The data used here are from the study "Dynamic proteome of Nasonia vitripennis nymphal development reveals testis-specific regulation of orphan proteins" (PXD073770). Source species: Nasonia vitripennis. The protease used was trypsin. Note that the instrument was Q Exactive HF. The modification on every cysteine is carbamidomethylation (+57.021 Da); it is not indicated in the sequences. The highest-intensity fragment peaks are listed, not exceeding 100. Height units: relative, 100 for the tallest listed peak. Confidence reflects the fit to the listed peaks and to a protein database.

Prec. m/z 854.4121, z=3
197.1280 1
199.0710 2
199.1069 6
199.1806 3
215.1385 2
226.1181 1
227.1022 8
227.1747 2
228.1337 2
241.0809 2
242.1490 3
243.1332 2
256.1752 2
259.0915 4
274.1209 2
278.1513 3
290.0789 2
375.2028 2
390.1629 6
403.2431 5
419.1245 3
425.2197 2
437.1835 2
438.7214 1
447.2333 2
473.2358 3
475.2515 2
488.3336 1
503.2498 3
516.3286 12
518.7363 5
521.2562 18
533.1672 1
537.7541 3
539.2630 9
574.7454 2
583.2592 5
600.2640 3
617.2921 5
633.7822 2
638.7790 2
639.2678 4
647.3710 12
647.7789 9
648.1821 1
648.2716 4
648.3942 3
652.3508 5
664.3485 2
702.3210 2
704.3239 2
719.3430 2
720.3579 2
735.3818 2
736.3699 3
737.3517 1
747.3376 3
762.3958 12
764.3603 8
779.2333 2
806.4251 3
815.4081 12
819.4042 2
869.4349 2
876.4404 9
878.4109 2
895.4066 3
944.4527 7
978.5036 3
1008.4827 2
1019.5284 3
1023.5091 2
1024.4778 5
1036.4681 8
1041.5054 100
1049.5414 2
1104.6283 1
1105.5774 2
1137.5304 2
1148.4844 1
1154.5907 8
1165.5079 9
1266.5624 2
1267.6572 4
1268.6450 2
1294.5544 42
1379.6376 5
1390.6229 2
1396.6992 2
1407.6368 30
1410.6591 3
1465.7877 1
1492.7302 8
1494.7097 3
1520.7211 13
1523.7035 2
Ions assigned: y2 (278.1513); y3 (425.2197); y4 (539.2630); y5 (652.3508); y6 (815.4081); y7 (944.4527); y8 (1041.5054); y8 2+ (521.2562); y9 (1154.5907); y10 (1267.6572); y11 (1396.6992); b2 (256.1752); b3 (403.2431); b4 (516.3286); b5 (647.3710); b6 (762.3958); b7 (876.4404); b7 2+ (438.7214); b8 (1036.4681); b8 2+ (518.7363); b9 (1165.5079); b9 2+ (583.2592); b10 (1294.5544); b10 2+ (647.7789); b11 (1407.6368); b11 2+ (704.3239); b12 (1520.7211); y8-H2O (1023.5091); y8-NH3 (1024.4778); b9-NH3 (1148.4844); b9-NH3 2+ (574.7454); b10-H2O 2+ (638.7790); b10-NH3 2+ (639.2678); b11-NH3 (1390.6229); a4 (488.3336); a10 (1266.5624); a11 (1379.6376); a12 (1492.7302); int PE-CO (199.1069); int LI-CO (199.1806); int EL-CO (215.1385); int PE (227.1022); int LI (227.1747); int LN (228.1337); int EE-H2O (241.0809); int EL (243.1332); int EE (259.0915); int CE (290.0789); int LNF (375.2028); int PEY (390.1629); int CEE (419.1245); int IPEY (503.2498); int NCEE (533.1672); int PEYLN (617.2921); int PEYLNF (764.3603)
ID: RVFIMDNCEELIPEYLNFMK - 0.99
PTMs: only the fixed ones
Chemical formula: C115H177N27O33S3
Theoretical neutral mass: 2560.2164 Da
Precursor error: -0.8 ppm
Matched intensity: 83%
Backbone bonds with an ion: 17 of 19
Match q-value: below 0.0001
Protein's organism: Nasonia vitripennis
Observed mass: 2560.214 Da
Stretches of unproven order: R1-V2, M19-K20